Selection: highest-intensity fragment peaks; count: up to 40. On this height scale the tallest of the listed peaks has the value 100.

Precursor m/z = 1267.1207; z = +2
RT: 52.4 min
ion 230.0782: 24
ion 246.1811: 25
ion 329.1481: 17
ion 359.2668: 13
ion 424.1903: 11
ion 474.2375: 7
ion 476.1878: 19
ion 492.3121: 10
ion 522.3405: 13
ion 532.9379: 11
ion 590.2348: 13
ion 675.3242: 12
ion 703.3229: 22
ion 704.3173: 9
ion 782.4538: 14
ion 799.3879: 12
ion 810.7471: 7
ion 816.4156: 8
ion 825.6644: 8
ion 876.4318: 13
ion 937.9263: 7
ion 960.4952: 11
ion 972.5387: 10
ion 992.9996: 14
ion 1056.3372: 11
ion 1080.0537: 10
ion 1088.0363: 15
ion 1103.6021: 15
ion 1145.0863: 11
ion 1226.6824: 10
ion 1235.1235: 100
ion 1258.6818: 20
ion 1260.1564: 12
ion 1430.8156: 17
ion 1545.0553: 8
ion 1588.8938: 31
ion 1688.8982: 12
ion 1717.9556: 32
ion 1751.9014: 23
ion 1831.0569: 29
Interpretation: NDVM(+15.99)NLLESAGFSRSNPYYIVK (90%)
Chemical formula: C112H173N29O36S
Monoisotopic mass: 2532.2319 Da
Error: -2.0 ppm
Explained intensity: 27%
Source protein: Structural maintenance of chromosomes protein 3 (SMC3, Q9UQE7)
Ions assigned: 246.1811: y2, 230.0782: b2, 703.3229: b6, 476.1878: b4, 329.1481: b3, 782.4538: y6, 522.3405: y4, 590.2348: b5, 359.2668: y3, 1226.6824: y10, 972.5387: y17++

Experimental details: Source species: Homo sapiens. Protease: trypsin. The spectra were recorded with HCD fragmentation.